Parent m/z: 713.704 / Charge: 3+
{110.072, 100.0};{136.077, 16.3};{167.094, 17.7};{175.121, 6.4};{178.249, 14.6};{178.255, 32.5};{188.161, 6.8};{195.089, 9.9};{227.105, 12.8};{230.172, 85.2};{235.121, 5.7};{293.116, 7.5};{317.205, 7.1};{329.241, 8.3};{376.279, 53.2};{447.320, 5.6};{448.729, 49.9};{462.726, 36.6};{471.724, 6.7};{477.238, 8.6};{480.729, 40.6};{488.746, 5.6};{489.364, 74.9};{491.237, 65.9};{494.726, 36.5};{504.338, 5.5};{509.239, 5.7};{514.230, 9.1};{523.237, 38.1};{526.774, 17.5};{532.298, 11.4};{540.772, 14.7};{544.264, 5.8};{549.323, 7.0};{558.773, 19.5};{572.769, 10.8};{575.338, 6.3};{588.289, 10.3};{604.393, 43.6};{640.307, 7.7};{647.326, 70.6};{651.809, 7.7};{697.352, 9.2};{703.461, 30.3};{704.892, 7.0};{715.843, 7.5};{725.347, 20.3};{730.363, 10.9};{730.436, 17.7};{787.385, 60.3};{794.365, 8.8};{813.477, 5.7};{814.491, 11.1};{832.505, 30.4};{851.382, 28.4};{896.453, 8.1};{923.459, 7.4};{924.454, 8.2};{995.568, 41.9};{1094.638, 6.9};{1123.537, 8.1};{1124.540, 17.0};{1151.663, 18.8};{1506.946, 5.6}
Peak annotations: Imm-H at 110.07, Imm-Y at 136.08, GH-CO internal at 167.09, GH internal at 195.09, tag ion at 230.17, YQ[Deamidated] internal at 293.12, b1 at 317.21, y1 at 376.28, y2 at 489.36, b7^2+ at 494.73, b8-H2O^2+ at 514.23, b8^2+ at 523.24, b3 at 532.30, b9^2+ at 572.77, y3 at 604.39, b4 at 647.33, y4 at 703.46, b5-CH4SO at 730.36, b6-CH4SO at 787.39, b5 at 794.37, y5-H2O at 814.49, y5 at 832.51, b6 at 851.38, y6 at 995.57, y7 at 1094.64, y8 at 1151.66
Candidates:
- [TMT6plex]-SSQDM[Oxidation]GHGVYQ[Deamidated]VDIK[TMT6plex] 0.99
Modifications: a TMT 6/10/11-plex tag on the N-terminus, oxidation on M5, deamidation on Q11 and a TMT 6/10/11-plex tag on K15 | Theoretical neutral mass: 2138.0720 Da | Share of listed intensity explained: 61% | Bonds covered: 13 of 14 | Protein's organism: Desulfitobacterium hafniense | Measured neutral mass: 2138.090 Da | Residues the ladder does not order: S2-Q3

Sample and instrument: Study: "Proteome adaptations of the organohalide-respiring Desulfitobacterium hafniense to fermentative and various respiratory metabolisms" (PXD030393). Sample from Desulfitobacterium hafniense DCB-2. Sample conditions: strain: DCB-2; material: cells; extract: OFF-Gel peptide fraction; fraction: 02. The enzyme used for digestion was trypsin. Mass spectrometer Orbitrap Fusion Lumos, fragmentation HCD.